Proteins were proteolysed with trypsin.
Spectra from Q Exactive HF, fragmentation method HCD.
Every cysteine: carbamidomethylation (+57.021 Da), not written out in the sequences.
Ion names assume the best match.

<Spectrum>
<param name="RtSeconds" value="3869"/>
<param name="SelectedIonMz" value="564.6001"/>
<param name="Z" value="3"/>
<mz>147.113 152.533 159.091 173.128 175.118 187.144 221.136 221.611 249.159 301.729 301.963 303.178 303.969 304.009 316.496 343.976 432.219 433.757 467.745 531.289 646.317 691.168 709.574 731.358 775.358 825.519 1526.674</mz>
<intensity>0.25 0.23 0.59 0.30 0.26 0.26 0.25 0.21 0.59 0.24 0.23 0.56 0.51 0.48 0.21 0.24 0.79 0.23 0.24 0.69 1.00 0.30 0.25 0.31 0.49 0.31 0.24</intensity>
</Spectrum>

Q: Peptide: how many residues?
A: Residues: 13.

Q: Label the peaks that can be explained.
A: 175.118: y1, 303.178: y2, 432.219: y3, 531.289: y4, 646.317: y5, 775.358: y6, 731.358: b6, 249.159: a2, 159.091: Imm-W

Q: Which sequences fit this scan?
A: YIVHSMWEDVEQR, 0.99

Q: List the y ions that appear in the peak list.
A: y1, y2, y3, y4, y5 and y6.